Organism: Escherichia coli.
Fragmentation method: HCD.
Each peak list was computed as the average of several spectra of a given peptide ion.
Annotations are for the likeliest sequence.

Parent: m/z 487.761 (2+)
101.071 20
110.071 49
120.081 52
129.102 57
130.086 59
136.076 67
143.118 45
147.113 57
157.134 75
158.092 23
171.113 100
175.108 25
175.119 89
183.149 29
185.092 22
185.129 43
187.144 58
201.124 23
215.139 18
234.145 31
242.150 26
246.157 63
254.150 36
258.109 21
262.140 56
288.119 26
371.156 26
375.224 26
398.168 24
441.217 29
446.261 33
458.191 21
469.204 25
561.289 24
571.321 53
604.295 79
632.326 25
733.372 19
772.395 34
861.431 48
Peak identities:
- y1 +K, 147.11
- y2 +D, 262.14
- y3 +I, 375.22
- y4 +A, 446.26
- y5 +D, 561.29
- y6 +A, 632.33
- y7 +T, 733.37
- y9 +GA, 861.43
- b2 +IG, 171.11
- b3 +A, 242.15
- y1-H2O, 129.10
- y1-NH3, 130.09
- a2, 143.12
- internal ADA, 258.11
- internal TAD, 288.12
Candidates, best first:
* IGATADAIDK: almost certain, 99%
PTMs: none
Calculated monoisotopic mass: 973.5080 Da
Matched intensity: 38%